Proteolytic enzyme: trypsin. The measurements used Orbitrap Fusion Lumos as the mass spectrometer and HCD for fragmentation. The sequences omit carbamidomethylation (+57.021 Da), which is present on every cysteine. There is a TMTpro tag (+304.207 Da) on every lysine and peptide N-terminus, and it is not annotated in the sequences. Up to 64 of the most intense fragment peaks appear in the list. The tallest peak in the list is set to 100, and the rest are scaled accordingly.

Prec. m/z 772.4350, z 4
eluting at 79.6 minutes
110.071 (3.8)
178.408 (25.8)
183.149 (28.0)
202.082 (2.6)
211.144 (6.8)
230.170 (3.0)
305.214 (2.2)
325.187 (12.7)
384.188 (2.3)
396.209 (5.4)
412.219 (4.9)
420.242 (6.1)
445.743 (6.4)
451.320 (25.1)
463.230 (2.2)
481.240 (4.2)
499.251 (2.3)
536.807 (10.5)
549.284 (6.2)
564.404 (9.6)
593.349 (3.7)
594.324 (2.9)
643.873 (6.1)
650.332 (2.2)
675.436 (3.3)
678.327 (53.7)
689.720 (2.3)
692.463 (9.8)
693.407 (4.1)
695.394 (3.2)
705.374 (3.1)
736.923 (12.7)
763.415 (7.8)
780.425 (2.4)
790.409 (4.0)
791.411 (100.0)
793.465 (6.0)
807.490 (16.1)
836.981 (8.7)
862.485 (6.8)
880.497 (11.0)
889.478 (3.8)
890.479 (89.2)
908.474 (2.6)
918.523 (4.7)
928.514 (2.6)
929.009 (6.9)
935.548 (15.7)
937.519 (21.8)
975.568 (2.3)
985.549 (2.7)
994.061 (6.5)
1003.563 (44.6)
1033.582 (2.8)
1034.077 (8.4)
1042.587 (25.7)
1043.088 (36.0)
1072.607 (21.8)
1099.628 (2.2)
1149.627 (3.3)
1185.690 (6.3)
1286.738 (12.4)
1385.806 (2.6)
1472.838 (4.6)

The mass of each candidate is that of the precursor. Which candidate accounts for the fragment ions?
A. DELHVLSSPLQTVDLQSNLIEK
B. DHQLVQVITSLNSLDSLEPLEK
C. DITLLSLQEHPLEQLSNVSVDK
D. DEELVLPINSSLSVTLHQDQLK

Option D. Matched b and y fragment ions: 4 for A, 2 for B, 2 for C and 28 for D.

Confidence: high, 99%
Matched peaks: H immonium 110.071, LP-CO internal 183.149, NS internal 202.082, LP internal 211.144, whole tag 305.214, PIN internal 325.187, PINS internal 412.219, b1 420.242, y1 451.320, PINSS internal 499.251, y6 2+ 536.807, b2 549.284, y2 564.404, y7 2+ 593.349, y8 2+ 643.873, a3 650.332, y3-NH3 675.436, b3 678.327, y3 692.463, y9 2+ 693.407, y16 3+ 695.394, y10 2+ 736.923, a4 763.415, b4 791.411, y11 2+ 793.465, y4 807.490, y12 2+ 836.981, a5 862.485, y13 2+ 880.497, b5 890.479, y5-NH3 918.523, y14-H2O 2+ 928.514, y14-NH3 2+ 929.009, y5 935.548, y14 2+ 937.519, a6 975.568, b6-H2O 985.549, y15 2+ 994.061, b6 1003.563, y16-H2O 2+ 1033.582, y16-NH3 2+ 1034.077, y16 2+ 1042.587, y16 2+ isotope 1043.088, y6 1072.607, y7 1185.690, y8 1286.738, y9 1385.806, y10 1472.838